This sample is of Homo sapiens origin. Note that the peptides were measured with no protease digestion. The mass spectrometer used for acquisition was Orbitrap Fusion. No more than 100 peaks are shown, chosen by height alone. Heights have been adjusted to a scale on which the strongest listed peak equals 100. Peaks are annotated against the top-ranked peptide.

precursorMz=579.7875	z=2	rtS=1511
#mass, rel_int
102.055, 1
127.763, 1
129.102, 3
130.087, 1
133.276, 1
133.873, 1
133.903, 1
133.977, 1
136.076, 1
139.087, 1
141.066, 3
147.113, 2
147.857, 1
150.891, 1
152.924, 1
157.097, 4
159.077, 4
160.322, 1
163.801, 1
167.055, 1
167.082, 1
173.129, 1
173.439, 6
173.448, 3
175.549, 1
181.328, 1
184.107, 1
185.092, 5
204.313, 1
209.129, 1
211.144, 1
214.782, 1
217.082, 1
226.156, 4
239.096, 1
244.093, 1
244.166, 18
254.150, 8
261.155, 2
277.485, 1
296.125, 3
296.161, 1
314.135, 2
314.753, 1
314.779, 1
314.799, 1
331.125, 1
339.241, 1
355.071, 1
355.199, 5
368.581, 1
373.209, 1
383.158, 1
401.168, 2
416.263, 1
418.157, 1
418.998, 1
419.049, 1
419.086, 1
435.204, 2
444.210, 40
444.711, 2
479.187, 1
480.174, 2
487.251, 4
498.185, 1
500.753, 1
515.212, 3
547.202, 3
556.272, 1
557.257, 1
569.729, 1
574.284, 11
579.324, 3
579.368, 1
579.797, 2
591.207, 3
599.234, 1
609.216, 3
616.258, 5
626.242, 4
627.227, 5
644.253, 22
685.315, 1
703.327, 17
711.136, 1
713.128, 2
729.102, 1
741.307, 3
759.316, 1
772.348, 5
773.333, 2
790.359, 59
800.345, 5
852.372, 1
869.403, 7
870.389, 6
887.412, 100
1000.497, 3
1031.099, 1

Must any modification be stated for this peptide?
No, nothing to report.

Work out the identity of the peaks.
887.41 y8, 790.36 y7, 444.21 y8^2+, 644.25 int PSESNE, 244.17 y2, 703.33 y6, 574.28 y5, 254.15 b3-18, 869.40 y8-18, 870.39 y8-17, 772.35 y7-18, 355.20 y3-18, 185.09 int PS, 226.16 y2-18, 157.10 int PS-28, 487.25 y4, 159.08 b2, 1000.50 y9, 129.10 y1-18, 515.21 int PSESN, 296.13 int PSE-18, 141.07 b2-18, 401.17 int PSES, 147.11 y1, 314.14 int PSE, 444.71 y8^2+ M+1, 435.20 y8-18^2+, 773.33 y7-17, 685.32 y6-18, 331.13 int ESN, 500.75 y9^2+, 557.26 y5-17, 373.21 y3, 167.08 int PS-18, 211.14 int LP, 556.27 y5-18, 130.09 y1-17, 217.08 int SE, 418.16 int SESN, 244.09 int NE, 102.06 E immonium

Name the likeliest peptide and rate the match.
1. ASLPSESNEPK | 99%

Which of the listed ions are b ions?
b2.

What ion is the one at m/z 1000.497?
The signal at m/z 1000.497 is annotated y9: the last 9 residues (LPSESNEPK), charge 1+.

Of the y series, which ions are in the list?
y1, y2, y3, y4, y5, y6, y7, y8 and y9.

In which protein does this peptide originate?
SEC23-interacting protein (SEC23IP, Q9Y6Y8), residues 736 to 746.